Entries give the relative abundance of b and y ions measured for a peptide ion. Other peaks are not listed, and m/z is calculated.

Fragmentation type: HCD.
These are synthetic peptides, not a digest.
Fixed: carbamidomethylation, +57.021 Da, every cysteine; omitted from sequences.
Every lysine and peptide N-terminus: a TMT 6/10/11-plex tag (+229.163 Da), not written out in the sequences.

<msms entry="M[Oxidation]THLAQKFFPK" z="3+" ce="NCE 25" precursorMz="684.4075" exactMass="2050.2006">
<mzs>376.276 377.206 464.250 473.328 478.253 562.865 615.312 620.397 626.895 642.879 662.413 716.413 718.955 728.396 767.465 787.485 789.947 799.433 838.008 927.492</mzs>
<intensities>15 17 5 85 7 26 9 33 32 50 81 45 26 16 26 61 100 9 47 9</intensities>
<ion>"y1" "b1" "b6^2+" "y2" "b2" "y5^2+" "b3" "y3" "y6^2+" "b7^2+" "y7^2+" "b8^2+" "y8^2+" "b4" "y4" "y9^2+" "b9^2+" "b5" "y10^2+" "b6"</ion>
</msms>

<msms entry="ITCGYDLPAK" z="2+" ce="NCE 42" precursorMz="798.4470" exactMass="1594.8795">
<mzs>343.254 376.276 444.302 447.313 544.366 604.333 657.450 661.354 772.477 824.417 935.540 939.444 992.561 1052.528 1220.618 1253.640</mzs>
<intensities>58 53 21 15 88 14 30 21 5 10 2 100 2 9 2 3</intensities>
<ion>"b1" "y1" "b2" "y2" "y3" "b3" "y4" "b4" "y5" "b5" "y6" "b6" "y7" "b7" "b9" "y9"</ion>
</msms>

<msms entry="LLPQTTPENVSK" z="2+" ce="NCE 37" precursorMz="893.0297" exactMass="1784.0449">
<mzs>343.254 376.276 451.761 456.338 463.308 553.391 562.376 665.364 676.419 681.450 782.497 805.462 883.545 902.514 1003.562 1104.610 1109.640 1223.683 1232.668 1322.752 1329.721 1442.805</mzs>
<intensities>100 15 2 71 24 1 8 2 12 8 7 3 7 49 9 9 1 2 2 1 25 3</intensities>
<ion>"b1" "y1" "y6^2+" "b2" "y2" "b3" "y3" "y10^2+" "y4" "b4" "b5" "y5" "b6" "y6" "y7" "y8" "b8" "b9" "y9" "b10" "y10" "y11"</ion>
</msms>

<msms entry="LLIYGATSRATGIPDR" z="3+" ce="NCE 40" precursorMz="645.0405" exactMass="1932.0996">
<mzs>175.119 343.254 387.199 456.338 486.765 500.283 557.304 569.422 572.807 601.318 602.866 638.385 658.352 682.849 688.909 717.419 729.389 732.486 739.392 773.961 789.507 795.934 822.488 860.544 880.001 1201.628</mzs>
<intensities>100 35 15 31 3 3 8 27 2 4 5 3 10 9 3 21 18 9 9 7 17 12 3 9 18 2</intensities>
<ion>"y1" "b1" "y3" "b2" "y9^2+" "y4" "y5" "b3" "y11^2+" "y12^2+" "b9^2+" "b10^2+" "y6" "y13^2+" "b11^2+" "b12^2+" "y7" "b4" "y14^2+" "b13^2+" "b5" "y15^2+" "b14^2+" "b6" "b15^2+" "y12"</ion>
</msms>

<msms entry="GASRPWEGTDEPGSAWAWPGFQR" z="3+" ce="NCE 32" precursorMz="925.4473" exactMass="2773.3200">
<mzs>120.081 175.119 287.192 301.185 302.664 303.178 358.229 395.703 442.751 450.246 507.267 535.783 586.307 601.362 604.320 643.820 680.333 708.341 756.868 785.378 790.399 828.894 861.437 864.413 957.453 992.971 1013.537 1047.516 1086.011 1118.553 1205.585 1244.575 1262.607 1286.633 1300.611 1359.659 1415.675 1488.702 1727.819 1761.798</mzs>
<intensities>1 9 2 5 1 2 2 1 2 1 13 1 2 3 32 100 5 42 3 4 14 11 17 19 16 26 2 13 9 5 3 1 5 5 3 24 5 20 2 2</intensities>
<ion>"imm(F)" "y1" "b1" "b4^2+" "y5^2+" "y2" "b2" "y6^2+" "b6^2+" "y3" "y4" "b8^2+" "b9^2+" "b4" "y5" "b10^2+" "y12^2+" "b11^2+" "b12^2+" "b13^2+" "y6" "b14^2+" "y7" "b15^2+" "b16^2+" "b17^2+" "b7" "y8" "b18^2+" "y9" "y10" "y22^2+" "y11" "b10" "b22^2+" "y12" "b11" "y13" "b15" "y16"</ion>
</msms>

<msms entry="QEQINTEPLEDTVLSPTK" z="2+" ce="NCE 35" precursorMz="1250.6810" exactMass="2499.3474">
<mzs>358.229 376.276 477.323 487.271 574.376 615.330 661.408 728.414 774.492 842.457 873.561 943.505 974.608 1072.547 1089.635 1169.600 1218.678 1282.684 1331.762 1428.815 1526.754 1557.857 1658.905 1772.948 1839.954 1926.986</mzs>
<intensities>26 35 5 33 100 58 65 35 27 28 7 18 20 61 8 2 4 6 1 21 7 3 2 3 2 1</intensities>
<ion>"b1" "y1" "y2" "b2" "y3" "b3" "y4" "b4" "y5" "b5" "y6" "b6" "y7" "b7" "y8" "b8" "y9" "b9" "y10" "y11" "b11" "y12" "y13" "y14" "b14" "b15"</ion>
</msms>

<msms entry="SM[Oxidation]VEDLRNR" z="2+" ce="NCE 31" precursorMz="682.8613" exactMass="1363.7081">
<mzs>175.119 289.162 558.347 595.805 673.374 692.349 807.376 1190.604</mzs>
<intensities>17 8 100 17 25 8 75 8</intensities>
<ion>"y1" "y2" "y4" "b8^2+" "y5" "b4" "b5" "b8"</ion>
</msms>